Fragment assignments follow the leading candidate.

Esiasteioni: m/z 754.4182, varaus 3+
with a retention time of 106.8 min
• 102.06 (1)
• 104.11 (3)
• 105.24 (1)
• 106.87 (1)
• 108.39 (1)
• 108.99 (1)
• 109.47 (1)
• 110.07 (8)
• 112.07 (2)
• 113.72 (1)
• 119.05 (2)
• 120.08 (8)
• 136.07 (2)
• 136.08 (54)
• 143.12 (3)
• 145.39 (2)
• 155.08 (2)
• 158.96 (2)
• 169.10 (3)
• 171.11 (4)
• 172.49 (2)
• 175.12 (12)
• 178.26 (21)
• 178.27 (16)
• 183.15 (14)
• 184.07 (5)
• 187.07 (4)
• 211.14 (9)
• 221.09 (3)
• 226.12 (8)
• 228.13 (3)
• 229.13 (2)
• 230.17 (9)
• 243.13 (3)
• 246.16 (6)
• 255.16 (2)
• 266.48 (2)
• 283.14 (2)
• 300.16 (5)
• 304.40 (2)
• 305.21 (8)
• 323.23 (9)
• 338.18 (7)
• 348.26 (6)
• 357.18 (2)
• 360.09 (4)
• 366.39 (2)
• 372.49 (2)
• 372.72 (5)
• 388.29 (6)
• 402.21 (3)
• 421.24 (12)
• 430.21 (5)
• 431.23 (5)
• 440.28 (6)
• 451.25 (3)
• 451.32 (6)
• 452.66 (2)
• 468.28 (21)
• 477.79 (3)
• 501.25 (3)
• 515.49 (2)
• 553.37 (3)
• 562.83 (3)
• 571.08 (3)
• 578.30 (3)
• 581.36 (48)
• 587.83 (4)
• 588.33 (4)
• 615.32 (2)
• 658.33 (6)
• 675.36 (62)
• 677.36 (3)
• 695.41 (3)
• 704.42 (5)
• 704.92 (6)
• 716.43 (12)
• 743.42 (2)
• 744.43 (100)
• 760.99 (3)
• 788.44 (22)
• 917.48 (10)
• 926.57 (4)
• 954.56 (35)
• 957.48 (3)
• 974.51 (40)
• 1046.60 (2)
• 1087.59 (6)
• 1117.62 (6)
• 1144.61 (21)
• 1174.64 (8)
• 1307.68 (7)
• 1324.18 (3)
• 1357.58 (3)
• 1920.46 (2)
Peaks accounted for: 175.12 y1; 246.16 y2; 578.30 y5; 675.36 y6; 338.18 y6^2; 788.44 y7; 917.48 y8; 974.51 y9; 1087.59 y10; 1144.61 y11; 1307.68 y12; 468.28 b1; 581.36 b2; 744.43 b3; 954.56 b5; 1117.62 b6; 1174.64 b7; 229.13 y2-NH3; 658.33 y6-NH3; 957.48 y9-NH3; 440.28 a1; 553.37 a2; 716.43 a3; 926.57 a5; 143.12 int. GL-CO; 171.11 int. GL; 183.15 int. PL-CO; 187.07 int. GE; 211.14 int. PL; 221.09 int. YG; 226.12 int. PQ; 228.13 int. GLG; 243.13 int. EL; 283.14 int. PQG; 300.16 int. LGE; 357.18 int. GLGE; 430.21 int. PQGF; 431.23 int. PLYG; 501.25 int. PQGFA; 102.06 immonium E; 120.08 immonium F; 136.08 immonium Y; 305.21 cleaved tag
Top candidate: [+304.2071]-YLYPLYGLGELPQGFAR [99%]
Modifications: a TMTpro tag on the N-terminus; Calculated monoisotopic mass: 2260.2217 Da; Error: +4.9 ppm; Share of listed intensity explained: 74%; Cleavages seen: 13 of 16; Neutral mass: 2260.233 Da; Cleavage: one end was not made by the enzyme; Residues the ladder does not order: P4-L5, Q13-F15

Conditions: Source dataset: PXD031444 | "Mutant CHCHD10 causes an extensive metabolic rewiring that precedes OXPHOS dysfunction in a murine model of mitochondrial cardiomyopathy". The analysed material came from Mus musculus. Conditions of this sample: material: heart. Protein digestion was performed with trypsin. The instrument was Orbitrap Fusion Lumos, and the fragmentation method was HCD.